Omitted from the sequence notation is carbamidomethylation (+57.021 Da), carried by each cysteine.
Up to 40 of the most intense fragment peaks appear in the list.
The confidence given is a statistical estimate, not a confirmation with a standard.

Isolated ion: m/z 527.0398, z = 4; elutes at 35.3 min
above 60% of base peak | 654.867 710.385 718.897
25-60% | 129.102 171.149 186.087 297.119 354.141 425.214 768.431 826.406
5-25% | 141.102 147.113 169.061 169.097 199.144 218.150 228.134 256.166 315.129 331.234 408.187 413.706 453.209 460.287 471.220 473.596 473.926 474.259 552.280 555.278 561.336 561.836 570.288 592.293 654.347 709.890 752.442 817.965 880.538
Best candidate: EGQGVVVQGELEKGNHILAK 99%
Mass error: +1.2 ppm
Bonds covered: 11 of 19
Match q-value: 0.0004
Identified fragments:
m/z 129.102: y1-H2O
m/z 147.113: y1
m/z 169.061: b2-H2O
m/z 171.149: int. VV-CO
m/z 186.087: int. GQ
m/z 199.144: int. VV
m/z 218.150: y2
m/z 228.134: int. VQ
m/z 256.166: int. GVV
m/z 297.119: b3-H2O
m/z 315.129: b3
m/z 331.234: y3
m/z 354.141: b4-H2O
m/z 453.209: b5-H2O
m/z 471.220: b5
m/z 552.280: b6-H2O
m/z 561.836: y10²⁺
m/z 570.288: b6
m/z 654.867: y12²⁺
m/z 709.890: y13-H2O²⁺
m/z 710.385: y13-NH3²⁺
m/z 718.897: y13²⁺
m/z 752.442: y7
m/z 768.431: y14²⁺
m/z 817.965: y15²⁺
m/z 880.538: y8

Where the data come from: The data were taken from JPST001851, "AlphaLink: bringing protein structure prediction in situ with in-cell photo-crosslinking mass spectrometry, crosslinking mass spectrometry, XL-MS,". Sample species: Escherichia coli. Experimental condition: run type: fraction series; strain: K12; material: cells; treatment: photo-leucine labelling and in-cell UV crosslinking; dose: 0.75 mM photo-leucine; time: 22 h growth; medium: M9 minimal medium with 0.2% glucose; extract: membrane fraction, crosslinked peptides enriched by SCX and SEC; fraction: SCX20_SEC10. Proteins were digested with trypsin. Recorded on Orbitrap Fusion Lumos.